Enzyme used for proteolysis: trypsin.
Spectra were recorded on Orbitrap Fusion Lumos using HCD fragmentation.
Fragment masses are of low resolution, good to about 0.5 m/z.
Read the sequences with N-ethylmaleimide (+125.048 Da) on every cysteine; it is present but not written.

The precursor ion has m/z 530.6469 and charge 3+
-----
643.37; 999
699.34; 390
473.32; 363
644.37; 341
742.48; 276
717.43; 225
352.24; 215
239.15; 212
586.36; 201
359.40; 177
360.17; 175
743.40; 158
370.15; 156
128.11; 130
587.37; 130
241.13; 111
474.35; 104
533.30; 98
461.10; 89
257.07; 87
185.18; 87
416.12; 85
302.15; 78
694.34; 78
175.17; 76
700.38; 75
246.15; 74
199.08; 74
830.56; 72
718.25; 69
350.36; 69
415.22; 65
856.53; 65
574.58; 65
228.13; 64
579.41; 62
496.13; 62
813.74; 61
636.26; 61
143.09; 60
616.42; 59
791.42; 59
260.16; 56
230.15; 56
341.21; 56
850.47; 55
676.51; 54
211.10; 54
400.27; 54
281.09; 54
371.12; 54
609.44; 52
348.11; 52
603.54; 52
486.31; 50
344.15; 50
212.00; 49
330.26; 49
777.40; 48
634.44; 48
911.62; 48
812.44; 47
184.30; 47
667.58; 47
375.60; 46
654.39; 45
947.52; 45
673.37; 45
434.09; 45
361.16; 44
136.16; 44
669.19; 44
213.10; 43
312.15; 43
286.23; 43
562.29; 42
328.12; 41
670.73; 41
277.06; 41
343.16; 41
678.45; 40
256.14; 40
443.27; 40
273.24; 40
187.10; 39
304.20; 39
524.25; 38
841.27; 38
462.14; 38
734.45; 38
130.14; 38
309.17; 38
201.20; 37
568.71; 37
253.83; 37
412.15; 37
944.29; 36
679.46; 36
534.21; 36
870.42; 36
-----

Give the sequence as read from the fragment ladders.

The precursor is at m/z 530.6469, its charge is 3+, and its neutral mass is 1588.919 Da.

y series, read from the C-terminus, beginning at water plus a proton (19.018):
y1 175.17: +156.15 = R
y2 246.15: +70.98 = A
y3 360.17: +114.02 = N
y4 473.32: +113.15 = L/I
y5 586.36: +113.04 = L/I
y6 643.37: +57.01 = G
y7 742.48: +99.11 = V
Last y -> MH+ (whole peptide): 847.45 = an open gap

b series | from N-terminus | start H+ (1.007):
b2 257.07: +256.06 = a mass that would fit K/Q + K/Q
b3 370.15: +113.08 = L/I
b4 533.30: +163.15 = Y
b5 634.44: +101.14 = T
b(n) 947.52: +313.08 = an open gap

Across the two ladders, b 634.44 to the complement of y 742.48: 214.01 = a mass that would fit D + V, or L/I + T

From these steps alone: {256.06}LYT{214.01}VGLLNAR. Leu and Ile weigh the same, so both are written L.

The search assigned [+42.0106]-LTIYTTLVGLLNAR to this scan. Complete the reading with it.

Gap 256.06 -> [+42.0106]-LT (256.142)
Gap 214.01 -> TL (214.132)
The whole peptide comes to 1588.919 Da, against 1588.919 measured.

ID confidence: probable
Annotated peaks:
643.37 → y6
699.34 → b13-H2O++
473.32 → y4
644.37 → y6 13C
742.48 → y7
717.43 → b6-H2O
352.24 → b3-H2O
239.15 → b2-H2O
586.36 → y5
360.17 → y3
743.40 → y7 13C
370.15 → b3
128.11 → a1
533.30 → b4
257.07 → b2
175.17 → y1
246.15 → y2
718.25 → b6-H2O 13C
371.12 → b3 13C
634.44 → b5
947.52 → b8
361.16 → y3 13C
136.16 → Y immonium
534.21 → b4 13C